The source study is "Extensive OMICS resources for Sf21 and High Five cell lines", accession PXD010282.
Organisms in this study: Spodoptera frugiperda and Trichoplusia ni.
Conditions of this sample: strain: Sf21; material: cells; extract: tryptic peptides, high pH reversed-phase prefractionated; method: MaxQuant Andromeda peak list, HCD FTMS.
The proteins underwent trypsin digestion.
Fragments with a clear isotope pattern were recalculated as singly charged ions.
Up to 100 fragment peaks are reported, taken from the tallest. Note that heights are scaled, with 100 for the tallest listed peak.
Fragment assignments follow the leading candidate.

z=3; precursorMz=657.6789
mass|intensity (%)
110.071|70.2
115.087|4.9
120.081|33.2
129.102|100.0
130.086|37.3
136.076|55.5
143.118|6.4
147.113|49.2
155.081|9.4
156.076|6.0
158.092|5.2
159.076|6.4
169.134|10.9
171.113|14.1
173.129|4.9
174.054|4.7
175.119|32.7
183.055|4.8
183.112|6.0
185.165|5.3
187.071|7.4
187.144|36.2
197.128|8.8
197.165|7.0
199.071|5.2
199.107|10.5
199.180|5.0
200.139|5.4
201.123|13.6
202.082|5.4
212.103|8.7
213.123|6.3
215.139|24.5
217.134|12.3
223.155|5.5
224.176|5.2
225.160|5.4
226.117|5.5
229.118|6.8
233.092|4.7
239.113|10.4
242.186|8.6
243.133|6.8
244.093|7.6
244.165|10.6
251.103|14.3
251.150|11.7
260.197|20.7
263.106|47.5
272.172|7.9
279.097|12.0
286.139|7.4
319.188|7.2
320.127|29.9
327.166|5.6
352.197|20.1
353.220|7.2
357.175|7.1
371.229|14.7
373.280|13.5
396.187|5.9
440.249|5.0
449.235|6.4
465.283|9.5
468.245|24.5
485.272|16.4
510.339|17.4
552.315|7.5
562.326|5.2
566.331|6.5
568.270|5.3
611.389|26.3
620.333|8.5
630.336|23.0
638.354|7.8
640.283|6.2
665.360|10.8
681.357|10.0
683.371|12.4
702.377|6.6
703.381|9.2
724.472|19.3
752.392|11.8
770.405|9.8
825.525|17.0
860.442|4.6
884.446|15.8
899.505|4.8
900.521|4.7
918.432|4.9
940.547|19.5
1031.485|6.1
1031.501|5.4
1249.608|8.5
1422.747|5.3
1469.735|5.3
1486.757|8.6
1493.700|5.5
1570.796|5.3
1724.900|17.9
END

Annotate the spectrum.
Imm-H 110.071
y1-H2O 129.102
y1-NH3 130.086
y1 147.113
y3^2+ 187.144
b2-H2O 224.176
b2-NH3 225.160
b2 242.186
y2 260.197
internal PTS 286.139
internal LTH 352.197
b3-H2O 353.220
internal LEN 357.175
b3 371.229
y3 373.280
internal LTHL 465.283
b4-NH3 468.245
b4 485.272
y4 510.339
y5 611.389
b6-H2O 665.360
b6 683.371
y6 724.472
b7-H2O 752.392
b7 770.405
y7 825.525
b8 884.446
y8 940.547
b9 1031.485
y13-NH3 1469.735
y13 1486.757

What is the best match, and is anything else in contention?
#1 KLENPTSNM[+15.9949]DTLTHLLK - almost certain

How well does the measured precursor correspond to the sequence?
We calculate m/z 657.6787, so the error is +0.3 ppm.